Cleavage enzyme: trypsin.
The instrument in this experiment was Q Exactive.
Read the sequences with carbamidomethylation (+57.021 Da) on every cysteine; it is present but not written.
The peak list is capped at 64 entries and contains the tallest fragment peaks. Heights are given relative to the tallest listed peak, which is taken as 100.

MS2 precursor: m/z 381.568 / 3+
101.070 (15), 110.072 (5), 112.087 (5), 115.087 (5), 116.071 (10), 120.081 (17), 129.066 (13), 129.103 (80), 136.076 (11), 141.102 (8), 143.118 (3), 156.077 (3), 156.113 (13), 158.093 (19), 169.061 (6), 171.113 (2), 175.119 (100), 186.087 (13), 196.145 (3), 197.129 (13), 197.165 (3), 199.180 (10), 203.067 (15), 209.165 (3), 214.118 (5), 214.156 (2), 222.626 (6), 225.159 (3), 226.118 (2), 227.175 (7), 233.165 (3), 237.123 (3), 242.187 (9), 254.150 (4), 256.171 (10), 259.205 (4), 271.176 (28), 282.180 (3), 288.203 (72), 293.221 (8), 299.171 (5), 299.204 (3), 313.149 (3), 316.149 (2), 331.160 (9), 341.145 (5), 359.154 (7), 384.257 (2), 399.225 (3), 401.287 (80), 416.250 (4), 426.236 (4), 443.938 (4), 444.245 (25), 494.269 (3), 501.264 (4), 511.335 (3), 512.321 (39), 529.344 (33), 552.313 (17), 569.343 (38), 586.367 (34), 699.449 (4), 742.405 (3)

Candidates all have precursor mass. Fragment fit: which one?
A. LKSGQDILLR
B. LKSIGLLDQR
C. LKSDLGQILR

C; LKSDLGQILR.

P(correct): 0.95
What each peak is:
  175.119 y1
  288.203 y2
  401.287 y3
  529.344 y4
  586.367 y5
  699.449 y6
  242.187 b2
  444.245 b4
  222.626 b4²⁺
  742.405 b7
  158.093 y1-NH3
  271.176 y2-NH3
  384.257 y3-NH3
  511.335 y4-H2O
  512.321 y4-NH3
  569.343 y5-NH3
  399.225 y7-NH3²⁺
  225.159 b2-NH3
  426.236 b4-H2O
  416.250 a4
  143.118 int(LG-CO)
  171.113 int(LG)
  186.087 int(GQ)
  199.180 int(IL-CO)
  203.067 int(SD)
  227.175 int(IL)
  299.171 int(LGQ)
  313.149 int(KSD-H2O)
  316.149 int(SDL)
  331.160 int(KSD)
  101.070 Imm-Q
  112.087 Imm-R-NH3